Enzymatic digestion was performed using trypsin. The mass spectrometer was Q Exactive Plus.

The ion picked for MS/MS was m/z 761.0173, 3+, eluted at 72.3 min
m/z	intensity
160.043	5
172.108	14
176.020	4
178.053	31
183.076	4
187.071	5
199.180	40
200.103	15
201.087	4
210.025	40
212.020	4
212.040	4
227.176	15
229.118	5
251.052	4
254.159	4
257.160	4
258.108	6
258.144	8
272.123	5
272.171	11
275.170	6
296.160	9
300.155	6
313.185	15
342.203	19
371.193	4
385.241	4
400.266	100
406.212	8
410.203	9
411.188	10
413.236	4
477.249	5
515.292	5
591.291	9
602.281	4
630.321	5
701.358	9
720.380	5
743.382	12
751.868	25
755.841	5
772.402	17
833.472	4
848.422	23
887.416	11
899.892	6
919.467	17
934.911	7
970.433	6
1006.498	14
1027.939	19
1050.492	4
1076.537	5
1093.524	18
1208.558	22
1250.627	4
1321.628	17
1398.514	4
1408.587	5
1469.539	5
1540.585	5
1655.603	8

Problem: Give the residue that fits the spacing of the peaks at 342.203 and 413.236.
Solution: Spacing 71.033 -> alanine (A), residue mass 71.037.

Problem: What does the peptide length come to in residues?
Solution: Residue count: 20.

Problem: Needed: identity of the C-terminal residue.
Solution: K, lysine.

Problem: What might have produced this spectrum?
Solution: LLDAAC[+57.0215]TKDENYDAADDPRK (high)

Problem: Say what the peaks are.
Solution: 199.180 -> a2 | 227.176 -> b2 | 258.108 -> int. DAA | 300.155 -> int. LDA | 342.203 -> b3 | 371.193 -> int. LDAA | 385.241 -> a4 | 400.266 -> y3 | 413.236 -> b4 | 515.292 -> y4 | 630.321 -> y5 | 701.358 -> y6 | 772.402 -> y7 | 887.416 -> y8 | 934.911 -> y16²⁺ | 970.433 -> y17²⁺ | 1027.939 -> y18²⁺ | 1050.492 -> y9 | 1408.587 -> y12

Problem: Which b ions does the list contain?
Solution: b2, b3 and b4.

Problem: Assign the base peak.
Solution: The identity of the m/z 400.266 peak is y3: the last 3 residues (PRK), charge 1+.

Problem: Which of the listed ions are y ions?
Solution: y3, y4, y5, y6, y7, y8, y9, y12, y16, y17 and y18.